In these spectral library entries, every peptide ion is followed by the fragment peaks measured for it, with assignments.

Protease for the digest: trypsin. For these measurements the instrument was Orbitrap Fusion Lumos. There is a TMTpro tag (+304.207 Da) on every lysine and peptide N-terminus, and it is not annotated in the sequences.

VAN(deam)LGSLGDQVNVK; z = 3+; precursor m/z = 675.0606
136.075 203
173.055 57 int. GD
214.119 30 int. VN
226.821 280
230.077 59
230.170 60
233.180 64
244.092 39 int. DQ
272.087 29
272.123 29
286.139 71 int. N(deam)LG
288.202 33
301.114 62 int. GDQ
301.150 52
305.214 124 intact tag
329.144 28
338.222 43
352.218 70
355.263 30
366.732 34
380.729 63
388.287 83
404.282 175 b1
406.263 38
408.229 57
415.239 59
424.246 38
450.317 41
451.319 999 y1
471.782 64
475.319 155 b2
522.354 65
526.834 71
537.303 124
539.299 59
550.387 232 y2
580.362 139
590.346 481 b3
619.371 227
650.389 319
664.430 512 y3
695.388 279
703.429 253 b4
718.933 47
729.390 51
732.458 172 a5
760.451 210 b5
763.498 105 y4
774.468 38
779.390 65
783.451 94
813.449 179
814.452 219
829.472 335 b6-H2O
847.483 340 b6
884.484 197
885.489 275
894.425 79
931.536 139
960.566 112 b7
971.550 125
1006.507 18
1007.497 28
1017.590 42 b8
1023.525 41
1024.531 54
1064.530 44
1086.581 21
1121.535 73
1132.616 130 b9
1187.626 51
1192.573 74
1260.670 53 b10
1286.692 48
1620.149 19
1700.932 54
1702.939 36
1704.934 45
1706.948 62
1712.942 72
Chance of being right: 99%

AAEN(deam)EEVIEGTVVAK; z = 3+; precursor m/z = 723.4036
215.556 35
226.822 668
229.118 49 int. EV
230.170 92
233.180 35
243.134 102 int. IE
245.077 65 int. EN(deam)
252.098 50
270.109 113
285.595 39
300.155 54 int. IEG
305.215 79 intact tag
323.171 53
323.226 58
341.180 49
369.176 47
374.119 86 int. EN(deam)E
376.252 136 b1
383.192 44
388.289 75
410.703 175
447.287 209 b2
451.320 781 y1
475.226 335
476.309 55
476.961 36
515.753 44
518.326 66
522.357 939 y2
524.759 347
576.332 376 b3
581.304 67
581.803 100
605.325 36
611.887 43
621.425 999 y3
646.398 86
655.398 57
691.356 182 b4
700.930 46
705.434 40
706.931 54
709.935 103
720.491 166 y4
728.386 44
745.252 51
820.399 380 b5
821.542 34 y5
860.548 55 y6-H2O
878.565 97 y6
949.444 986 b6
990.609 39
1007.612 39 y7
1008.604 45
1020.516 59 a7
1030.505 48 b7-H2O
1048.513 846 b7
1120.688 41 y8
1143.579 41 b8-H2O
1161.593 182 b8
1290.645 76 b9
1291.630 42
1430.698 93 b11-H2O
Chance of being right: 99%

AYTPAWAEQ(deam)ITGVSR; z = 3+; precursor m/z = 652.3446
159.091 513 Imm-W
206.072 59
213.741 52
226.821 999
230.170 67
258.107 60
259.163 50
262.150 81 y2
304.211 68
305.214 176 intact tag
376.250 127 b1
388.286 78
411.558 78
418.240 175 y4
418.297 133
426.215 62 int. PAWA
451.319 161
519.286 293 y5
531.379 109
538.351 98
539.313 219 b2
602.420 139
609.389 80
622.351 120 b3-H2O
632.370 210 y6
640.361 368 b3
745.177 77
761.414 163 y7
780.455 98 a5
808.449 530 b5
890.456 207 y8
892.453 72
961.490 97 y9
962.495 182
994.531 66 b6
1023.658 60
1032.146 59
1147.556 73
1154.247 61
Chance of being right: 99%

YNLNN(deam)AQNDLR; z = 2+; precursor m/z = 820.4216
209.544 49
226.819 999
226.834 95
230.169 57
238.826 49
288.202 493 y2
301.086 50
305.214 88 intact tag
354.575 51
388.288 53
440.285 81 a1
451.320 99
468.278 146 b1
477.058 59
582.318 87 b2
716.367 971 y6
745.424 61
756.917 54
779.922 50
780.423 378
785.388 60
809.450 120 b4
811.911 56 p-NH3^2
831.390 116 y7
907.446 59 b5-NH3
924.475 156 b5
946.536 55
995.504 73 b6
1155.744 56
1172.554 77 y10
1182.143 55
1352.640 63 b9
1398.705 63
1410.676 66
1461.667 67
1478.705 205
1481.704 88
1482.711 137
1484.714 248
Chance of being right: 99%

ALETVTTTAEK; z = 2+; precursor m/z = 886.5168
215.115 44
226.821 758
232.177 85
233.180 281
305.214 218 intact tag
348.258 103 a1
354.279 50
376.251 653 b1
388.289 58
420.152 43
451.319 501 y1
476.972 50
489.336 304 b2
508.344 53
565.362 282
580.365 193 y2
603.380 102
618.377 382 b3
651.398 232 y3
690.413 77
701.418 91 b4-H2O
719.427 291 b4
722.377 54
737.413 243
752.450 230 y4
790.499 54 a5
793.462 73
800.488 96 b5-H2O
818.493 343 b5
821.453 174
852.444 126
853.495 307 y5
864.509 105
877.512 210 p-H2O^2
877.969 82
901.525 62 b6-H2O
919.540 89 b6
920.534 115
936.541 57 y6-H2O
951.511 85
954.539 376 y6
976.521 46
984.563 52
1002.585 90 b7-H2O
1020.596 108 b7
1035.551 139
1053.620 142 y7
1082.778 57
1103.629 117 b8-H2O
1121.643 105 b8
1154.670 165 y8
1174.666 117 b9-H2O
1192.677 58 b9
1207.610 145
1283.700 111 y9
1321.717 141 b10
1396.786 83 y10
1467.823 84
1539.848 107
1593.884 159
1610.883 668
1611.890 999
1615.844 57
1616.842 62
1617.847 81
Chance of being right: 99%